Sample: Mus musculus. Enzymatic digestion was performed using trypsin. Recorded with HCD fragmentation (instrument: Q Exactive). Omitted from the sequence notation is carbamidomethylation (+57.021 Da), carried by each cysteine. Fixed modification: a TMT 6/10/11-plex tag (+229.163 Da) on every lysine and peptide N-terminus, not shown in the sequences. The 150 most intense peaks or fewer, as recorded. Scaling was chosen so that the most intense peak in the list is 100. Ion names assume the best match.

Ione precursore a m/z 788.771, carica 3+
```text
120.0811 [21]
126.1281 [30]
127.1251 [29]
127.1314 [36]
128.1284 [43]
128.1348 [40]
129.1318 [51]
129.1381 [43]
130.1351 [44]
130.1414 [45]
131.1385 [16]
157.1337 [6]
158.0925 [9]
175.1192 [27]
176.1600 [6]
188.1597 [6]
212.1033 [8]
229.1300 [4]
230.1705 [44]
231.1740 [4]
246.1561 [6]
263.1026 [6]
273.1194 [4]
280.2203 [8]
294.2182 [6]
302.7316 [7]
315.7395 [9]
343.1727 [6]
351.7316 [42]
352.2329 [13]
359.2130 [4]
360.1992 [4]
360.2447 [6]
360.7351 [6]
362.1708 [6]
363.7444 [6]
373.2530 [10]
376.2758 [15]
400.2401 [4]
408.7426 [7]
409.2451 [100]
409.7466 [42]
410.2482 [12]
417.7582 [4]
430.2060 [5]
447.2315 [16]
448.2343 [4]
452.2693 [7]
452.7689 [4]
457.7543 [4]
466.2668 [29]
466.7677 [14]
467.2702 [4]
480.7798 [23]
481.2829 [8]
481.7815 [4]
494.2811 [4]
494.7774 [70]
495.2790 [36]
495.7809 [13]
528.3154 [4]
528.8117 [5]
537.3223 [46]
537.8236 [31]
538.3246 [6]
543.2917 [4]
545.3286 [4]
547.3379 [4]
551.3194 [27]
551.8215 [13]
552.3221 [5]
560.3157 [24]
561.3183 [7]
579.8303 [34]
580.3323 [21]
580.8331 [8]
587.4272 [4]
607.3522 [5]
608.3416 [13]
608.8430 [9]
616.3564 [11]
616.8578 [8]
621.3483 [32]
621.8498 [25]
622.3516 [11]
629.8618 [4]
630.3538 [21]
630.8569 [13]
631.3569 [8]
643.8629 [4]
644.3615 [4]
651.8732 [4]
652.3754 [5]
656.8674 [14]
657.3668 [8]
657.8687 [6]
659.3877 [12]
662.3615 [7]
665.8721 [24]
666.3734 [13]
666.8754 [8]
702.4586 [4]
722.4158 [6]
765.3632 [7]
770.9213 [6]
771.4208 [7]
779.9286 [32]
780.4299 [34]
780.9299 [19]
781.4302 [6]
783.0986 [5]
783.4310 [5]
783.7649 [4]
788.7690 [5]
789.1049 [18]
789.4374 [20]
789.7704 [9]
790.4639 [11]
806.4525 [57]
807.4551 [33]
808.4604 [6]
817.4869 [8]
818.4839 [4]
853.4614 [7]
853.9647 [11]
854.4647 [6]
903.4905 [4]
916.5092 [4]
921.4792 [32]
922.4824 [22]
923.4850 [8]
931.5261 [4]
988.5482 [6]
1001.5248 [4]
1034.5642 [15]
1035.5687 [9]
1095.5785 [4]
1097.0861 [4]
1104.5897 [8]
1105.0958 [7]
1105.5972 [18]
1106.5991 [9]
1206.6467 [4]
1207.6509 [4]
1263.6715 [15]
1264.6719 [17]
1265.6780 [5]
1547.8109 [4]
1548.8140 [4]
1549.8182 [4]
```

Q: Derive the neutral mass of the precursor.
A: From (m/z − 1.00728) × 3 we get 2363.291 Da.

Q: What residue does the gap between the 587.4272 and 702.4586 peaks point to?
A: The step is 115.0314; aspartate (D) has residue mass 115.0269 and matches it.

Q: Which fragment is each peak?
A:
175.1192,y1
246.1561,y2
360.1992,y3
447.2315,y4
560.3157,y5
659.3877,y6
806.4525,y7
921.4792,y8
1034.5642,y9
1105.5972,y10
1206.6467,y11
1263.6715,y12
1547.8109,y15
587.4272,b1
294.2182,b1++
702.4586,b2
351.7316,b2++
817.4869,b3
409.2451,b3++
931.5261,b4
466.2668,b4++
988.5482,b5
494.7774,b5++
551.3194,b6++
579.8303,b7++
630.3538,b8++
665.8721,b9++
722.4158,b10++
779.9286,b11++
853.4614,b12++
158.0925,y1-NH3
229.1300,y2-NH3
343.1727,y3-NH3
430.2060,y4-NH3
543.2917,y5-NH3
400.2401,b3-H2O++
457.7543,b4-NH3++
621.3483,b8-H2O++
656.8674,b9-H2O++
770.9213,b11-H2O++
771.4208,b11-NH3++
783.0986,precursor-NH3+++
788.7690,precursor+++
263.1026,int DF
273.1194,int SNA
362.1708,int DFV
120.0811,imm F
230.1705,intact tag
126.1281,tag reporter
127.1251,tag reporter
127.1314,tag reporter
128.1284,tag reporter
128.1348,tag reporter
129.1318,tag reporter
129.1381,tag reporter
130.1351,tag reporter
130.1414,tag reporter
131.1385,tag reporter
231.1740,intact tag M+1
352.2329,b2++ M+1
409.7466,b3++ M+1
410.2482,b3++ M+2
448.2343,y4 M+1
466.7677,b4++ M+1
467.2702,b4++ M+2
495.2790,b5++ M+1
495.7809,b5++ M+2
551.8215,b6++ M+1
552.3221,b6++ M+2
561.3183,y5 M+1
580.3323,b7++ M+1
580.8331,b7++ M+2
621.8498,b8-H2O++ M+1
622.3516,b8-H2O++ M+2
630.8569,b8++ M+1
631.3569,b8++ M+2
657.3668,b9-H2O++ M+1
657.8687,b9-H2O++ M+2
666.3734,b9++ M+1
666.8754,b9++ M+2
780.4299,b11++ M+1
780.9299,b11++ M+2
781.4302,b11++ M+3
783.4310,precursor-NH3+++ M+1
783.7649,precursor-NH3+++ M+2
807.4551,y7 M+1
808.4604,y7 M+2
818.4839,b3 M+1
853.9647,b12++ M+1
854.4647,b12++ M+2
922.4824,y8 M+1
923.4850,y8 M+2
1035.5687,y9 M+1
1106.5991,y10 M+1
1207.6509,y11 M+1
1264.6719,y12 M+1
1265.6780,y12 M+2
1548.8140,y15 M+1
1549.8182,y15 M+2

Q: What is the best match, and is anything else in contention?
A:
- KDDNGIGTAIDFVLSNAR, near certain